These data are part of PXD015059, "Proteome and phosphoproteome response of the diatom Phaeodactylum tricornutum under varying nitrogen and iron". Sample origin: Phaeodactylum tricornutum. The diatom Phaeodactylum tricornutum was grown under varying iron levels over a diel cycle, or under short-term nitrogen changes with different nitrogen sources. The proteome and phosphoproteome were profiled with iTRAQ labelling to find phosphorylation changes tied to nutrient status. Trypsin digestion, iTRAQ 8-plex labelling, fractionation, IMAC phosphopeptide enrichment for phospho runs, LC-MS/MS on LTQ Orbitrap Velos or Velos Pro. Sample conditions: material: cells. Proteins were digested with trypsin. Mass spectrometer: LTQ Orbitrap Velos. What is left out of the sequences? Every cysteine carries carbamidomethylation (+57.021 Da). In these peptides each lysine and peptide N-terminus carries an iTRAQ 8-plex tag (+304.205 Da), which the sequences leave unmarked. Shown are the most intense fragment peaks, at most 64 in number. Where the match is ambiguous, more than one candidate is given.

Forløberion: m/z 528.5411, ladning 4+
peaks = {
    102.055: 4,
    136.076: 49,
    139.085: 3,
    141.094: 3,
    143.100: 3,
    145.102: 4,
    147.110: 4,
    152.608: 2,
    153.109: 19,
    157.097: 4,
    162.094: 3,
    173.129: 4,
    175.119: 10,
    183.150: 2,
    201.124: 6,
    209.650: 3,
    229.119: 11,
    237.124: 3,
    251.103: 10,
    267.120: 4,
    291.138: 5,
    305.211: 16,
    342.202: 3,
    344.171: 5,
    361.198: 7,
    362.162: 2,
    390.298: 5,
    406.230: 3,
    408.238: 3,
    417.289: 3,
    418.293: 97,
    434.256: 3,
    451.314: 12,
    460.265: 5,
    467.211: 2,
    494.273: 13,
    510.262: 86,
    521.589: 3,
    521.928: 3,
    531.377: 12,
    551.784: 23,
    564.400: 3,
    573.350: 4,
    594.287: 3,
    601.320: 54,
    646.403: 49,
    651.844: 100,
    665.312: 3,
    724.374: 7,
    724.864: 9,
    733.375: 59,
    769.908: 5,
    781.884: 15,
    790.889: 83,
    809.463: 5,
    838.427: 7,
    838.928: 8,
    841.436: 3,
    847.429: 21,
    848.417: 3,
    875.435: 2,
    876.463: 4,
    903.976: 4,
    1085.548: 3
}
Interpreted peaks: 102.055 immonium E; 136.076 immonium Y; 173.129 TV-28 internal; 175.119 y1; 201.124 TV internal; 229.119 LD internal; 305.211 whole tag; 342.202 ELV internal; 344.171 y2-17; 361.198 y2; 390.298 a1; 418.293 b1; 460.265 y3; 494.273 y7^2; 531.377 b2; 551.784 y8^2; 573.350 y4; 601.320 y9^2; 646.403 b3; 651.844 y10^2; 724.374 y11-18^2; 724.864 y11-17^2; 733.375 y11^2; 769.908 b10^2; 781.884 y12-18^2; 790.889 y12^2; 809.463 b4; 838.427 y13-18^2; 838.928 y13-18^2 iso1; 847.429 y13^2; 1085.548 y8-17
Proposed sequence: LLDYTVDREELVWR (99%)
Elemental formula: C89[13C]7H151N24[15N]O28 | Neutral mass: 2110.135 Da